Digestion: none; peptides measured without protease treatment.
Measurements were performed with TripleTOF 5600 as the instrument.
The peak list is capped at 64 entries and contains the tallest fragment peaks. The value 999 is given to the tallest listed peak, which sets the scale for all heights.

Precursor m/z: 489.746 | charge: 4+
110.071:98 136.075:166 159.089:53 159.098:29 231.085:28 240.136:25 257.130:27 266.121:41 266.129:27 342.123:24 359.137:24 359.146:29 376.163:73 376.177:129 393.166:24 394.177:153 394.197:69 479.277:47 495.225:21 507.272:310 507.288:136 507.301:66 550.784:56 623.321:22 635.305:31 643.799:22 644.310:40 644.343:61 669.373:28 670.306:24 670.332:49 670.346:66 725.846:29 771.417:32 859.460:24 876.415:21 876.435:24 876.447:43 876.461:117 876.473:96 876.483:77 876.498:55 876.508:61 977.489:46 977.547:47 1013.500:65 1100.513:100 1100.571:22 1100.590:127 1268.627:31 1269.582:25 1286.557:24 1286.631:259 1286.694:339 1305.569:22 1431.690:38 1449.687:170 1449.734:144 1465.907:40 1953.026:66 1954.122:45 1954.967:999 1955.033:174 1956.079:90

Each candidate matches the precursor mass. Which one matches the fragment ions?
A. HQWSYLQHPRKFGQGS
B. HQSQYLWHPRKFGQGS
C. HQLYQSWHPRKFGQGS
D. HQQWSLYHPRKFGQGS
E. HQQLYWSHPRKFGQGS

E = HQQLYWSHPRKFGQGS. Compare the matched b and y ions: 6 for A, 6 for B, 9 for C, 7 for D and 13 for E.

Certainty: 0.99
Assignments:
495.225 y5
623.321 y6
876.473 y8
1013.500 y9
1100.571 y10
550.784 y10(2+)
1286.631 y11
643.799 y11(2+)
1449.687 y12
266.121 b2
394.177 b3
507.272 b4
670.332 b5
859.460 y8-17
1268.627 y11-18
1269.582 y11-17
635.305 y11-17(2+)
1431.690 y12-18
376.177 b3-18
479.277 a4
110.071 H immonium
136.075 Y immonium
159.089 W immonium